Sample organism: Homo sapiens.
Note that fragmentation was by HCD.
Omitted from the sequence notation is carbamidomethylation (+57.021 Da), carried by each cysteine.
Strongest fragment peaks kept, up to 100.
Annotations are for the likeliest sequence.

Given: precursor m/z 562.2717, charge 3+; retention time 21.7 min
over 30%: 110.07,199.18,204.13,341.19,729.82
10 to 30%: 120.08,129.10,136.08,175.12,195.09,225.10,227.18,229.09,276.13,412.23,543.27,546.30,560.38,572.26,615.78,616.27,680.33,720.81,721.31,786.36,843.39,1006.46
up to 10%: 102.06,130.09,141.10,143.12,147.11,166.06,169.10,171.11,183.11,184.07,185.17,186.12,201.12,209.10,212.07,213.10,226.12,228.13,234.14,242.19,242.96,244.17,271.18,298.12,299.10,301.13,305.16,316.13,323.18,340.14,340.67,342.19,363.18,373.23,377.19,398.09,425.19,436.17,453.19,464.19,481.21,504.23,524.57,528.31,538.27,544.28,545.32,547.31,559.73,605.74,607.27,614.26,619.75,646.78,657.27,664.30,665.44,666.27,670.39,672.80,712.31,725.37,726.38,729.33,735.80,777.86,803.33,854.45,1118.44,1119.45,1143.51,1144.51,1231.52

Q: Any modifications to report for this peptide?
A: The answer is no.

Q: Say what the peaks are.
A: y1+ = 147.11; y2+ = 204.13; y3+ = 341.19; y4+ = 412.23; y5+ = 543.27; y6+ = 680.33; y6++ = 340.67; y7+ = 843.39; y8+ = 1006.46; y9+ = 1143.51; y9++ = 572.26; y10++ = 615.78; y12++ = 729.82; y13++ = 786.36; b2+ = 227.18; y1-H2O+ = 129.10; y1-NH3+ = 130.09; y2-H2O+ = 186.12; y3-H2O+ = 323.18; y12-H2O++ = 720.81; y12-NH3++ = 721.31; y13-NH3++ = 777.86; b11-NH3++ = 664.30; a2+ = 199.18; internal HG = 195.09; internal AH = 209.10; internal SH = 225.10; internal LN = 228.13; internal NN = 229.09; internal NNS-H2O = 298.12; internal HY = 301.13; internal NNS = 316.13; internal HMA = 340.14; internal HYY = 464.19; immonium H = 110.07; immonium Y = 136.08

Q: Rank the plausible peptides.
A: LLNNSHYYHMAHGK (0.99)

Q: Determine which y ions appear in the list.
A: y1, y2, y3, y4, y5, y6, y7, y8, y9, y10, y12 and y13.

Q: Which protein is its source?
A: Dihydrolipoyl dehydrogenase, mitochondrial (DLD, P09622), residues 91 to 104.